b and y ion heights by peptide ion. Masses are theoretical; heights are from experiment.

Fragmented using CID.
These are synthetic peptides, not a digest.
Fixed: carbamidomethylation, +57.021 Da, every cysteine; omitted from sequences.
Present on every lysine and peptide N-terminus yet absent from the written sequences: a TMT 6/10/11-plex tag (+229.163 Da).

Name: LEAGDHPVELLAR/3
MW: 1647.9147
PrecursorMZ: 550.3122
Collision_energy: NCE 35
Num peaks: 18
175.119 20 y1
246.156 30 y2
343.254 20 b1
359.240 60 y3
426.724 799 b6^2
472.324 330 y4
475.251 60 b7^2
525.291 110 y9^2
543.334 20 b3
600.355 40 b4
601.367 559 y5
645.848 100 b10^2
700.435 230 y6
702.390 60 b11^2
715.382 789 b5
737.909 50 b12^2
797.488 999 y7
852.441 450 b6

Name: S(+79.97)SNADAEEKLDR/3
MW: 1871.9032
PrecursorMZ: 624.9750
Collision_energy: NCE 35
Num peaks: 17
380.748 60 y4^2
397.169 30 b1
445.269 100 y5^2
545.309 999 y7^2
598.244 939 b3
602.822 50 y8^2
638.341 30 y9^2
669.281 30 b4
695.362 30 y10^2
735.848 40 b9^2
738.878 90 y11^2
784.308 230 b5
792.390 60 b10^2
849.903 400 b11^2
855.345 10 b6
984.387 30 b7
1113.430 10 b8

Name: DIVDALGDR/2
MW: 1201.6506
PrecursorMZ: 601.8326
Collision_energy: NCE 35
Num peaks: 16
175.119 60 y1
230.629 60 y4^2
345.197 130 b1
347.167 10 y3
458.281 150 b2
460.251 40 y4
531.289 999 y5
557.350 170 b3
646.315 130 y6
672.377 969 b4
743.414 90 b5
745.384 60 y7
856.498 70 b6
858.468 90 y8
913.519 20 b7
1028.546 220 b8

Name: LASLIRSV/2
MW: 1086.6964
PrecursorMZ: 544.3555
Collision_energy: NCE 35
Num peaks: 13
205.118 40 y2
343.254 210 b1
361.219 30 y3
414.291 130 b2
442.300 999 b6^2
474.303 40 y4
485.816 220 b7^2
501.323 130 b3
587.388 50 y5
614.407 509 b4
674.420 170 y6
727.492 390 b5
745.457 529 y7

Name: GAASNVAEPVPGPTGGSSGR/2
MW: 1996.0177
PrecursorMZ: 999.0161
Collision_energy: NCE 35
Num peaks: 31
287.192 10 b1
358.229 40 b2
429.266 60 b3
463.226 10 y5
516.298 50 b4
520.247 30 y6
630.341 260 b5
718.348 70 y8
729.409 280 b6
775.369 50 y9
800.446 300 b7
820.405 20 y18^2
855.924 100 y19^2
872.422 999 y10
929.489 829 b8
971.490 70 y11
1026.542 110 b9
1068.543 949 y12
1125.610 639 b10
1197.586 160 y13
1222.663 10 b11
1268.623 310 y14
1279.684 40 b12
1367.691 80 y15
1477.785 20 b14
1481.734 50 y16
1534.806 10 b15
1568.766 80 y17
1639.803 60 y18
1710.841 20 y19
1822.913 30 b19